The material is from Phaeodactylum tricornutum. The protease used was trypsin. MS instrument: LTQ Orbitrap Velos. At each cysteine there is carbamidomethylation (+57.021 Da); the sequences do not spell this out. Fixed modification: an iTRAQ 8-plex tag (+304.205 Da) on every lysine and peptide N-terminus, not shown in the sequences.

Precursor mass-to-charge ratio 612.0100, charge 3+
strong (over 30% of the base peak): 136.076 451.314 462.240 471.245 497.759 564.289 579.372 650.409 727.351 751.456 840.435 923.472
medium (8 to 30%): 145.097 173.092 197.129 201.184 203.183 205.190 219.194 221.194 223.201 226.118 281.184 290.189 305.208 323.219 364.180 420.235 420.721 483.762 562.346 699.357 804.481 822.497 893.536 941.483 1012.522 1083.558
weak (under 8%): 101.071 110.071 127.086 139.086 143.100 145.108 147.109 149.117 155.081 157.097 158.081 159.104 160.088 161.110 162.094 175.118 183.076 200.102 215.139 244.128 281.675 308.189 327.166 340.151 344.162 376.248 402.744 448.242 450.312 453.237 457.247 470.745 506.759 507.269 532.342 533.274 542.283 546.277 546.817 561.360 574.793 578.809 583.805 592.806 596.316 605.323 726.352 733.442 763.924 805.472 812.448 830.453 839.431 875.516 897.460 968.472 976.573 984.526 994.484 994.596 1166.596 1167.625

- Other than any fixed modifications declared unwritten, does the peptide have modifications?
  No, there is none to report.

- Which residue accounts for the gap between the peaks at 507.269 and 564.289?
  Observed difference: 57.020. Matching residue: glycine (G). Residue mass: 57.021.

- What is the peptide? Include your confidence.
  DSGYLTAATAQK (very high)

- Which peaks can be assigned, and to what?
  727.351: b_4
451.314: y_1
840.435: b_5
579.372: y_2
650.409: y_3
751.456: y_4
136.076: imm(Y)
923.472: b_6-H2O
564.289: b_3
562.346: y_2-NH3
941.483: b_6
1012.522: b_7
173.092: int. TA
822.497: y_5
305.208: tag ion
420.235: b_1
226.118: int. TAA-H2O
1083.558: b_8
699.357: a_4
197.129: int. LT-H2O
804.481: y_5-H2O
893.536: y_6
145.097: int. TA-CO
290.189: y_2(2+)
155.081: int. TA-H2O
561.360: y_2-H2O
507.269: b_2
244.128: int. TAA
200.102: int. AQ
101.071: imm(Q)
875.516: y_6-H2O
1166.596: b_9-H2O
402.744: y_5-H2O(2+)
976.573: y_7-H2O
215.139: int. LT
546.277: b_3-H2O
805.472: y_5-NH3
984.526: a_7
733.442: y_4-H2O
281.675: y_2-NH3(2+)